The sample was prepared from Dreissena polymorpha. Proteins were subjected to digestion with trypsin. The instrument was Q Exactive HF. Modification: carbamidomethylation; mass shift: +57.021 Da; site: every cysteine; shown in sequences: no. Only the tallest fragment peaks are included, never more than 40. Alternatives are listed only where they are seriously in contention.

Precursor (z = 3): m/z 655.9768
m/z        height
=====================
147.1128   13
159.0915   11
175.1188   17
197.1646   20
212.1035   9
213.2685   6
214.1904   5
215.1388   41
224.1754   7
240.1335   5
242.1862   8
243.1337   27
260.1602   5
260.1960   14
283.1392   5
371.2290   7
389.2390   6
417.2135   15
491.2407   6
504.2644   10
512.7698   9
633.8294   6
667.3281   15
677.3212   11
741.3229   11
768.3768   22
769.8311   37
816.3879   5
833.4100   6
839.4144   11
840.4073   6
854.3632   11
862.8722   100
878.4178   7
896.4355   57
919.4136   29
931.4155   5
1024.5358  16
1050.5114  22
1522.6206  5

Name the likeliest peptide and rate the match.
KIWGSCTNADRWGCVR
Estimated probability: 0.99
Runners-up: none found

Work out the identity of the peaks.
862.8722 y14^2
769.8311 y13^2
919.4136 y15^2
175.1188 y1
417.2135 y6^2
854.3632 y14-NH3^2
159.0915 imm(W)
677.3212 y5
741.3229 y12^2
242.1862 b2
224.1754 b2-H2O
491.2407 y4
816.3879 y6-NH3
931.4155 y7-NH3
214.1904 a2

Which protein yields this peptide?
GH16 domain-containing protein (DPMN_188878, A0A9D4DRI8), residues 221 to 236.

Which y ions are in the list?
y1, y4, y5, y6, y12, y13, y14 and y15.